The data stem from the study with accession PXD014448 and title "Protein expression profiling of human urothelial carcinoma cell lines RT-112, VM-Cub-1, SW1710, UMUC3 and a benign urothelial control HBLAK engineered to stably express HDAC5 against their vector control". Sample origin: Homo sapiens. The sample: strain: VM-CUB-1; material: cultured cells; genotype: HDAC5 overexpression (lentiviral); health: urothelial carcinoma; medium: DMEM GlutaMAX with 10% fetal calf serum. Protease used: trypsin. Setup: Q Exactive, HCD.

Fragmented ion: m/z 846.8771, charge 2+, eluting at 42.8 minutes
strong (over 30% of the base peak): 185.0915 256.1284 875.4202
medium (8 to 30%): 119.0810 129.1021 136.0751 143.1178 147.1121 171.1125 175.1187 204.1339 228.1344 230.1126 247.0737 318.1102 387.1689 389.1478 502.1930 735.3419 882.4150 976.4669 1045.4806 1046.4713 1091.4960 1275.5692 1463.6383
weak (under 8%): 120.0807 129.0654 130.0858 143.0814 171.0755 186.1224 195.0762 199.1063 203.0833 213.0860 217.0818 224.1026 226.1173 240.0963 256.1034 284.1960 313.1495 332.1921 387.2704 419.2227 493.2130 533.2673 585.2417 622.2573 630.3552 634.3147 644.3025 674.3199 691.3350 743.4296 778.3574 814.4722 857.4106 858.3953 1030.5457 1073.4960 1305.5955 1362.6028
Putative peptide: TQTSTEYFLEAC(cam)SR, near certain
PTMs: carbamidomethylation on C12 | Monoisotopic mass: 1691.7461 Da | Mass error: -3.8 ppm | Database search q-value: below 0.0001 | From protein: Pleckstrin-2 (PLEK2, Q9NYT0)
Peak identities:
| m/z | ion |
|---|---|
| 120.0807 | F immonium |
| 136.0751 | Y immonium |
| 175.1187 | y1 |
| 213.0860 | b2-17 |
| 230.1126 | b2 |
| 313.1495 | b3-18 |
| 493.2130 | y4 |
| 622.2573 | y5 |
| 735.3419 | y6 |
| 882.4150 | y7 |
| 1045.4806 | y8 |
| 1275.5692 | y10 |
| 1362.6028 | y11 |
| 1463.6383 | y12 |